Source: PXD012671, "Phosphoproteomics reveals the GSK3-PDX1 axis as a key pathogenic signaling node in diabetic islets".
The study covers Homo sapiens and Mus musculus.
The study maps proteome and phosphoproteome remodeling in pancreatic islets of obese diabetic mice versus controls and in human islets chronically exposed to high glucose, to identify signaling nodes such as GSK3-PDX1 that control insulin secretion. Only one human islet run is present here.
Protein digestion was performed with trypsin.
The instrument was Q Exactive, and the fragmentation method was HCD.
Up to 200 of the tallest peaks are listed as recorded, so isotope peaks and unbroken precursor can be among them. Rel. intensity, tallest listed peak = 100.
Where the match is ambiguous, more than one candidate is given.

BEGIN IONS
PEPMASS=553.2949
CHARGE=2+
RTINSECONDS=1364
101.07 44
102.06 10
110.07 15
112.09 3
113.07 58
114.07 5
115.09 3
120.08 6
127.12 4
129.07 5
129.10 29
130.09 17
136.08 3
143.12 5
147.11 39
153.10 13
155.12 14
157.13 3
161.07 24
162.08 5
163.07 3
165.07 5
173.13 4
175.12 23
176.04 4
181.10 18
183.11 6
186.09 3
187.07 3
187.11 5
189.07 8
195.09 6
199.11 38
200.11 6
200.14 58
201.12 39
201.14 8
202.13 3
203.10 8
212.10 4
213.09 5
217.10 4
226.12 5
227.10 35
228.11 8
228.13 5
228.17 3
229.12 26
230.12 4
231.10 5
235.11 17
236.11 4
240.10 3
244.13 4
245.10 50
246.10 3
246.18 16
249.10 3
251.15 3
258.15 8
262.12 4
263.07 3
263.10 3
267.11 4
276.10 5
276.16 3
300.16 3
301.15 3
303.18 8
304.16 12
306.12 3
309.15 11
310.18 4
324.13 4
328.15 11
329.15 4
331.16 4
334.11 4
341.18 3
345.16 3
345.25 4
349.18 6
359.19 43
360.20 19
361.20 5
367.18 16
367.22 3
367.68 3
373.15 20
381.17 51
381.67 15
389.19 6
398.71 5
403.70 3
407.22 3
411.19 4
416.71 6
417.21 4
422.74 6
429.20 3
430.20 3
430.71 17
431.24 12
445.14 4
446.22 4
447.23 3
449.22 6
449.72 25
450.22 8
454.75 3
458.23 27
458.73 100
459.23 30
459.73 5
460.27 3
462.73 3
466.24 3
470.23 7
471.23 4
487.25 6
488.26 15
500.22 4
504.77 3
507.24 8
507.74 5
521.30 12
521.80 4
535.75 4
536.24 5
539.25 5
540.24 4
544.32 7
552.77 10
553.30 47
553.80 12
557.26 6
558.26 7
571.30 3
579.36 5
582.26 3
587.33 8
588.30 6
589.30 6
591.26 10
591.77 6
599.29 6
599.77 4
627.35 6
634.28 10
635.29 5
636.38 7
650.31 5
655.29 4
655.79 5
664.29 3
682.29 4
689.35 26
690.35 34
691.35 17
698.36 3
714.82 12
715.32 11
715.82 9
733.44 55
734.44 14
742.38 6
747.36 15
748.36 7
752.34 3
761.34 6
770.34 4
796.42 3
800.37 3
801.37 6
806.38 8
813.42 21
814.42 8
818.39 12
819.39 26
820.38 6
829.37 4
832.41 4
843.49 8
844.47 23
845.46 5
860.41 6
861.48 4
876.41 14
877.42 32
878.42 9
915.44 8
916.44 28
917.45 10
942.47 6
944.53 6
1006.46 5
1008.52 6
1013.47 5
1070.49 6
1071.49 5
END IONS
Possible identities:
- PM(ox)QPGPHVVK, 0.85
- P(ox)MQPGPHVVK, 0.10
Elemental formula: C49H80N14O13S; Calculated monoisotopic mass: 1104.5750 Da; Cleavages seen: 8 of 9; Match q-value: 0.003; Residues whose order the peaks leave open: P6-H7
Fragment ions under the best match:
733.44	y7+
381.17	b7++
245.10	b2+
101.07	Imm-Q
147.11	y1+
129.10	y1-H2O+
844.47	y8-NH3+
373.15	b3+
181.10	b2-CH4SO+
430.71	b8++
130.09	y1-NH3+
246.18	y2+
488.26	internal PGPHV
381.67	b7++ 13C
110.07	Imm-H
734.44	y7+ 13C
309.15	b3-CH4SO+
587.33	internal PGPHVV
636.38	y6+
761.34	b7+
944.53	y9-CH4SO+
422.74	y8-NH3++
860.41	b8+
389.19	internal PGPH
579.36	y5+
217.10	a2+
832.41	a8+
345.25	y3+
504.77	y9++
246.10	b2+ 13C
228.17	y2-H2O+
345.16	a3+
367.22	y7++